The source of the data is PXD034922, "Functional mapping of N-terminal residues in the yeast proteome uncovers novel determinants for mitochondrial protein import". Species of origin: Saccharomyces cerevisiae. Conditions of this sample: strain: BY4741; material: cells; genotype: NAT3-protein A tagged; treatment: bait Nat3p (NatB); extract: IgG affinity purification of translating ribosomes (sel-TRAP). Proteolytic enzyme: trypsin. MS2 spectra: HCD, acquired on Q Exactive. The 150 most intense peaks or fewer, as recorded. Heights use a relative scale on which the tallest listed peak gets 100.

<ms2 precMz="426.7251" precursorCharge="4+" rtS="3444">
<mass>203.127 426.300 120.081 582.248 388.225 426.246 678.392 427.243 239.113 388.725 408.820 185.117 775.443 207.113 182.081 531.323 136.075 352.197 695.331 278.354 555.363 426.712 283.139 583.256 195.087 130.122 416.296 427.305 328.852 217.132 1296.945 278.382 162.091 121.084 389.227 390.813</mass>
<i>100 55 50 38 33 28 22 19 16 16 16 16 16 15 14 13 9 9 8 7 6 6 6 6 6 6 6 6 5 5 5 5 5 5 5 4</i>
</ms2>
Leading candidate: THLDDIFSPFDLKR
How sure: 99%
Not ruled out: none
PTMs: none
Formula: C78H118N20O23
Monoisotopic mass: 1702.8679 Da
Precursor error: +2.0 ppm
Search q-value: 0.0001
Protein: RNA cytidine acetyltransferase (KRE33, P53914)
Position in protein: 828-841
Protein's organism: Saccharomyces cerevisiae
Stretches of unproven order: T1-H2, F7-S8, L12-R14
Fragment assignments: 416.296 y3, 531.323 y4, 678.392 y5, 775.443 y6, 388.225 y6^2, 239.113 b2, 352.197 b3, 582.248 b5, 695.331 b6, 120.081 Imm-F, 121.084 Imm-F iso1, 388.725 y6^2 iso1, 389.227 y6^2 iso2, 583.256 b5 iso1